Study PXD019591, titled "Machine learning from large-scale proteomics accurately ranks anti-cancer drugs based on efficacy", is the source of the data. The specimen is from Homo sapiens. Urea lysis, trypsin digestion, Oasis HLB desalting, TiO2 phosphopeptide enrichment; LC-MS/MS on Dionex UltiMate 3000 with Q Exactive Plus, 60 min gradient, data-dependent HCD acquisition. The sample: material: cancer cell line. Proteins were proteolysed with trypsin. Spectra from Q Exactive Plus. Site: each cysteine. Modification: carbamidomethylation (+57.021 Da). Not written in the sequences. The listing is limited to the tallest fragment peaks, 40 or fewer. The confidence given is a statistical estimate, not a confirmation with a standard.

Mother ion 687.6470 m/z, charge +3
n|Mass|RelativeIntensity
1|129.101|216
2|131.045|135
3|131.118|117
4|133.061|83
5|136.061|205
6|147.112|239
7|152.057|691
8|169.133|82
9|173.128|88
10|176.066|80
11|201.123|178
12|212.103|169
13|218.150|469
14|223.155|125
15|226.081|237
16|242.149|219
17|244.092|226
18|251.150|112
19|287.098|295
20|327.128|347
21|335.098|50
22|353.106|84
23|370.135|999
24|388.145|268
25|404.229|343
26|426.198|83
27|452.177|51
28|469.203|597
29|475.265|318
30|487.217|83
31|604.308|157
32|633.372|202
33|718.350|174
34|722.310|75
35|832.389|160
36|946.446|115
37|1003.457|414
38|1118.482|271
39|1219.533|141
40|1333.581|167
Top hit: [Carbamyl]-DQTVIQNTDGNNNEAWAK (confidence 85%)
Monoisotopic mass: 2059.9195 Da; Share of listed intensity explained: 70%; Bond coverage: 14 of 17; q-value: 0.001; From protein: Serotransferrin (TF, Q29443); Organism: Bos taurus
Explained peaks: 147.112 (y1), 218.150 (y2), 404.229 (y3), 475.265 (y4), 604.308 (y5), 718.350 (y6), 832.389 (y7), 1003.457 (y9), 1118.482 (y10), 1219.533 (y11), 1333.581 (y12), 287.098 (b2), 388.145 (b3), 487.217 (b4), 129.101 (y1-H2O), 201.123 (y2-NH3), 722.310 (y13-H2O 2+), 370.135 (b3-H2O), 469.203 (b4-H2O), 131.045 (a1), 226.081 (internal NE-H2O), 242.149 (internal IQ), 244.092 (internal NE)